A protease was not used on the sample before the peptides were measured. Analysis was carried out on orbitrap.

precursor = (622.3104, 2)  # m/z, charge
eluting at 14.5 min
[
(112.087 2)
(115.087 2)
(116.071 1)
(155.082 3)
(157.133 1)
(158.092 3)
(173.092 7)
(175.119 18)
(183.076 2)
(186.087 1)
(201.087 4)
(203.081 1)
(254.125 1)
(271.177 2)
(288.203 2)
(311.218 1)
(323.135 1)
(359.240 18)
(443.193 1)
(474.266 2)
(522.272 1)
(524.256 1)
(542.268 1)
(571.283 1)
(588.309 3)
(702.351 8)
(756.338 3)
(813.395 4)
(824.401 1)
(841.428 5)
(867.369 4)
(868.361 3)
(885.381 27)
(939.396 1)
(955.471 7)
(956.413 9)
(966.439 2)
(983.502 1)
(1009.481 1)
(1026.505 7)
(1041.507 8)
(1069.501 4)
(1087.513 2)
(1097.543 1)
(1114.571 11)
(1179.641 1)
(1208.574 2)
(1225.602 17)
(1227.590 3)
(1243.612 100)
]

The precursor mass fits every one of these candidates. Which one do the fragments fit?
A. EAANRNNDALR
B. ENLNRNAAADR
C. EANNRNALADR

Answer: A

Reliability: firm, 99%
Peak identities: {"Imm-R-NH3": 112.087, "y1-NH3": 158.092, "a2": 173.092, "y1": 175.119, "b2-H2O": 183.076, "AN internal": 186.087, "b2": 201.087, "y2-NH3": 271.177, "y2": 288.203, "y3": 359.240, "b8++": 443.193, "y4": 474.266, "y9++": 522.272, "b5-H2O": 524.256, "b5": 542.268, "y5-NH3": 571.283, "y5": 588.309, "y6": 702.351, "y7-NH3": 841.428, "b8-H2O": 867.369, "b8-NH3": 868.361, "b8": 885.381, "b9-NH3": 939.396, "y8-NH3": 955.471, "b9": 956.413, "y9-NH3": 1026.505, "a10": 1041.507, "b10": 1069.501, "y10-NH3": 1097.543, "y10": 1114.571, "p": 1243.612}